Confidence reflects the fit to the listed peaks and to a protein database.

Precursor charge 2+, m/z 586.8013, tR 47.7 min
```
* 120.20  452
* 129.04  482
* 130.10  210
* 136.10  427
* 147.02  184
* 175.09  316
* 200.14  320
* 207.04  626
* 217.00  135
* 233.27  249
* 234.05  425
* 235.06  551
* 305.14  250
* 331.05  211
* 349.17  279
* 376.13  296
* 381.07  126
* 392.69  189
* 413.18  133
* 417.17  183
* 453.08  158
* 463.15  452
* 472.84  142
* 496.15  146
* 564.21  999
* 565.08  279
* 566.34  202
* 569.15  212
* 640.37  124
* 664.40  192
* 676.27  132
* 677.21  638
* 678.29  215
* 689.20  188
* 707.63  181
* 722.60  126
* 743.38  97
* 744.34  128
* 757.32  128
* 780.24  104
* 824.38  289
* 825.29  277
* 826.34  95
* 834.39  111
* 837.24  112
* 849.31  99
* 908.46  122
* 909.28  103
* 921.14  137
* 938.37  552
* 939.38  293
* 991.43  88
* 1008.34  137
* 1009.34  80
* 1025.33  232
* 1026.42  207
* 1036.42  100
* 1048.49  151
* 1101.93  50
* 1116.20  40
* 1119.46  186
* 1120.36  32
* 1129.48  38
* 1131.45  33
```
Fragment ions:
* 129.04 = y1-H2O
* 147.02 = y1
* 207.04 = a2
* 217.00 = b2-H2O or y2-NH3
* 234.05 = y2
* 235.06 = b2
* 305.14 = y3
* 331.05 = b3-H2O
* 349.17 = b3
* 376.13 = y4
* 463.15 = y5
* 496.15 = b4
* 564.21 = y6
* 565.08 = y6 13C
* 677.21 = y7
* 678.29 = y7 13C
* 780.24 = b7-NH3
* 824.38 = y8
* 938.37 = y9
* 1008.34 = b10-H2O or y10-NH3
* 1025.33 = y10
Candidate sequences:
1. FSNFLTSAASK 99%
Elemental formula: C53H81N13O17 | Monoisotopic mass: 1171.5873 Da | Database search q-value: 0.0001 | Source protein: protein NOXP20 isoform X1 (fam114a1.L, A0A1L8HTP8) | Protein's organism: Xenopus laevis | Precursor neutral mass: 1171.588 Da | Residues the ladder does not order: none

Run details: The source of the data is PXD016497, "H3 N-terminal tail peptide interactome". Source species: Xenopus laevis. Sample details: material: egg extract; extract: biotinylated H3.3 N-terminal tail peptide pull-down, streptavidin beads. Enzyme: trypsin. Which instrument and fragmentation? Orbitrap Fusion and HCD. Fragment m/z values are accurate only to about 0.5.